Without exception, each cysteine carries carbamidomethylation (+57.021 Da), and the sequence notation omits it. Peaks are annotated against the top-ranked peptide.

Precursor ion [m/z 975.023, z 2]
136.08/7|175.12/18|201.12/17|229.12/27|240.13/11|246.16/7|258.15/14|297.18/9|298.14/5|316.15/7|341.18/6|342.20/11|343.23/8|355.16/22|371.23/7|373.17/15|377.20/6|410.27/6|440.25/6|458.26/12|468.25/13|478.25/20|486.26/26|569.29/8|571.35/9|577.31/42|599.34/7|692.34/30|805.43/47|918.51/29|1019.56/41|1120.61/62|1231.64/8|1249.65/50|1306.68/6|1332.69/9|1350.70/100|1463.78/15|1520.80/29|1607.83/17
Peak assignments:
1350.70	y12
1120.61	y10
1249.65	y11
805.43	y7
577.31	y5
1019.56	y9
692.34	y6
1520.80	y14
918.51	y8
229.12	b2
486.26	b5
478.25	y4
175.12	y1
1607.83	y15
201.12	a2
1463.78	y13
373.17	internal-DLSG
258.15	internal-LSG
468.25	b5-H2O
458.26	a5
342.20	b3
240.13	internal-LSG-H2O
571.35	a6
1332.69	y12-H2O
1231.64	y11-H2O
371.23	internal-LSGL
316.15	internal-DLS
599.34	b6
246.16	y2
377.20	y3
298.14	internal-DLS-H2O
Peptide: LDLSGLTETTILDVTMAR
Posterior probability: 99%
PTMs: none
Elemental formula: C83H145N21O30S
Calculated monoisotopic mass: 1948.0187 Da
Cleavages seen: 16 of 17
Protein match: VPLPA-CTERM sorting domain-containing protein (NITINOP_0444, A0A0S4KLV6)
Protein positions: 94-111
Organism: Candidatus Nitrospira
Observed mass: 1948.031 Da
Specificity: one end was not made by the enzyme
Order not shown by the fragments: L1-D2

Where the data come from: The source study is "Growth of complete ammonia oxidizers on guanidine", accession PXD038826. The sample is from Candidatus Nitrospira inopinata. Enzyme used for proteolysis: trypsin. The mass spectrometer used was Q Exactive HF, with HCD as the fragmentation method.